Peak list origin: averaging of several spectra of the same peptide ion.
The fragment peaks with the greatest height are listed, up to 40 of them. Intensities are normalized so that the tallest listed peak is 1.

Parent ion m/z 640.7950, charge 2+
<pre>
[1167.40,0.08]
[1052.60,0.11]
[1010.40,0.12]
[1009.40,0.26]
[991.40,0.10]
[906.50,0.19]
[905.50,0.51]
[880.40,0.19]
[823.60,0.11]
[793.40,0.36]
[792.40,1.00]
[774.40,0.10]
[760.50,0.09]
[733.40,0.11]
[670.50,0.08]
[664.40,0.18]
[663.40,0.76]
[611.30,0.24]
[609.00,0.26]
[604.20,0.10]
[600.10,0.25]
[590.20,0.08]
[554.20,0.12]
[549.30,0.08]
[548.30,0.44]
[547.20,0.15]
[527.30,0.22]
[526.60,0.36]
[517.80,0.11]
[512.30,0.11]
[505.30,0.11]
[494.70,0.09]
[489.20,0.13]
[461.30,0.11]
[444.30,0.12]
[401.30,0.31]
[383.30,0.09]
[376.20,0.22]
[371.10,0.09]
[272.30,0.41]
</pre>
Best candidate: IDM[Oxidation]LEDFEPR
Conf.: 99%
Could also be: none found
Formula: C55H85N13O20S
Explained intensity: 76%
Bond coverage: 8 of 9
Taxon: Escherichia coli
Stretches of unproven order: P9-R10
Ions assigned:
272.30 → y2
376.20 → b3
383.30 → y3-H2O
401.30 → y3
444.30 → y7-H2O^2
461.30 → a4
489.20 → b4
517.80 → y8-H2O^2
526.60 → y8^2
548.30 → y4
549.30 → y4+i
590.20 → a5
663.40 → y5
664.40 → y5+i
733.40 → b6
774.40 → y6-H2O
792.40 → y6
793.40 → y6+i
880.40 → b7
905.50 → y7
906.50 → y7+i
991.40 → b8-H2O
1009.40 → b8
1010.40 → b8+i
1052.60 → y8
1167.40 → y9

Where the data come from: Biological source: Escherichia coli. The fragmentation method was CID. Fragment masses are of low resolution, good to about 0.5 m/z.